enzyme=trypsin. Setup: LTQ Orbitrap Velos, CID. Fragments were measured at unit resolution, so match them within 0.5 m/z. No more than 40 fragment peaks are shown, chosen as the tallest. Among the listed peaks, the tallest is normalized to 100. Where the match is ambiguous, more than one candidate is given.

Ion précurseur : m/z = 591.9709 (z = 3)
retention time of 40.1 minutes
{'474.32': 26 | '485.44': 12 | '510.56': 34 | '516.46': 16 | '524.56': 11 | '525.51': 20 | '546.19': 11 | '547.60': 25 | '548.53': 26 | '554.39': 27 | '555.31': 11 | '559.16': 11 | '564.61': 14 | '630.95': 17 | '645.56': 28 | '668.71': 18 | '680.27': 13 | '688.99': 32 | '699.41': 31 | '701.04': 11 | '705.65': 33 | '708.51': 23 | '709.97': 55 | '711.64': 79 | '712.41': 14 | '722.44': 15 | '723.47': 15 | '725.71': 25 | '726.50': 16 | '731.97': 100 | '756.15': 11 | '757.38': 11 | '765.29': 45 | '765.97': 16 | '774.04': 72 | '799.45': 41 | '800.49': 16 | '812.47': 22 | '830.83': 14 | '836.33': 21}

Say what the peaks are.
y6: 699.41
y7 +L: 812.47
y11 2+: 645.56
y12 2+ +E: 709.97
y13 2+ +Q: 774.04
y14 2+ +N: 830.83

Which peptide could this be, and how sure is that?
LNQELNHILSGHENR
Match probability: 99%

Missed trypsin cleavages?
There are none.

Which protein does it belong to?
Coiled-coil domain-containing protein 149 (CCDC149, Q6ZUS6), residues 140 to 154.

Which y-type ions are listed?
y6, y7, y11, y12, y13 and y14.

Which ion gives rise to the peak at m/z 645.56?
The ion observed at m/z 645.56 is y11 2+. It represents the last 11 residues (LNHILSGHENR), charge 2+.